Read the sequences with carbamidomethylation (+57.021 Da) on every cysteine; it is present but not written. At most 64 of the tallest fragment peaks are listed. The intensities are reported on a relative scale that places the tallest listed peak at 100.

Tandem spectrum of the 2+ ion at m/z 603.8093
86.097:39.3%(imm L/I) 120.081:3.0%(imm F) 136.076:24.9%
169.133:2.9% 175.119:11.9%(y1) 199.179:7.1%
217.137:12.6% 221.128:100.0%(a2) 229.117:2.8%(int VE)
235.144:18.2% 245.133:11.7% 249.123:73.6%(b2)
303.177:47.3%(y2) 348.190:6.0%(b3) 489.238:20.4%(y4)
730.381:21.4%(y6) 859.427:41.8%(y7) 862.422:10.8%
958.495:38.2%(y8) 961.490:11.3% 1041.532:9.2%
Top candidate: TFVEQIADQR
Confidence: confident
Modifications: none; Calculated monoisotopic mass: 1205.6041 Da; Matched intensity: 79%; Bond coverage: 6 of 9; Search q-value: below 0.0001; Neutral mass: 1205.604 Da; Stretches of unproven order: T1-F2, Q5-I6, A7-D8

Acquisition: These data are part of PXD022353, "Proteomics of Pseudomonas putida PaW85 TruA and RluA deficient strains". Species sampled: Pseudomonas putida KT2440. Experimental condition: strain: PaW85 (KT2440 isogenic); material: whole cells; genotype: wild type; medium: M9 glucose + casamino acids; time: mid-log phase. Digestion enzyme: trypsin. The spectra were recorded on LTQ Orbitrap XL.